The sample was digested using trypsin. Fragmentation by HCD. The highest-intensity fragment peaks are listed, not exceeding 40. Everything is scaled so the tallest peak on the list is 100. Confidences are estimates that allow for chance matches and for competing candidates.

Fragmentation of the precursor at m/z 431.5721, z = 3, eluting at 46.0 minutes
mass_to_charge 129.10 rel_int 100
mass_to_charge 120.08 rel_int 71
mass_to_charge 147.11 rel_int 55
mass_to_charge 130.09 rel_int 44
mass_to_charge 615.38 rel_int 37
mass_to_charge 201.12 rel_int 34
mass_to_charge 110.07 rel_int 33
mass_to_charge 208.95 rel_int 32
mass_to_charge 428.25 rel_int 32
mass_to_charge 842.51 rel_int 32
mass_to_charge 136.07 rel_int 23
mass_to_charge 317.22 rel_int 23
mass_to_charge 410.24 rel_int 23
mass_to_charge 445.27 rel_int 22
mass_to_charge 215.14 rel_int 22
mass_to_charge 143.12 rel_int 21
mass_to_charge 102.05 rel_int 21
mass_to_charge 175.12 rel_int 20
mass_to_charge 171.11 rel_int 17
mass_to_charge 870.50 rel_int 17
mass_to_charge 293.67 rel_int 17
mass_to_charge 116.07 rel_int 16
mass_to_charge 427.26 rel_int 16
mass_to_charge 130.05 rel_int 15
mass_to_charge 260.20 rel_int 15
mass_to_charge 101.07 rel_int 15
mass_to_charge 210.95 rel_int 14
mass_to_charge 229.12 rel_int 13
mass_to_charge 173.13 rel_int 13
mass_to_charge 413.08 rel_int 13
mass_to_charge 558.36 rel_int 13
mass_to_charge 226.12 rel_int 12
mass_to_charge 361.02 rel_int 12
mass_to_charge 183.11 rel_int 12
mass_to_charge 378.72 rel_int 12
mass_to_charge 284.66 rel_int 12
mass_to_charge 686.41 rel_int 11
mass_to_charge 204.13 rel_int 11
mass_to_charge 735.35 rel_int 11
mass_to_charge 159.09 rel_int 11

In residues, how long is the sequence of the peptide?
12 residues.

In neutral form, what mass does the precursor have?
1291.694 Da, from (m/z − 1.00728) × 3.

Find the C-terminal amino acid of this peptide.
K (lysine).

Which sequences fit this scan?
M(+15.99)FKPSAGLQGIK
Confidence: 99%
Could also be: none

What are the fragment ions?
imm. Q (101.07); imm. F (120.08); y1-H2O (129.10); y1-NH3 (130.09); y1 (147.11); y2 (260.20); y3 (317.22); precursor-CH4SO^3+ (410.24); y4-H2O (427.26); y4-NH3 (428.25); y4 (445.27); y5 (558.36); y6 (615.38); y7 (686.41); b7 (735.35); y9 (870.50)

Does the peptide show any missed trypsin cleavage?
No site was missed.

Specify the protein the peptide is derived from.
Fumarate hydratase (GXM18_18340, A0ABX6JD79), residues 157 to 168.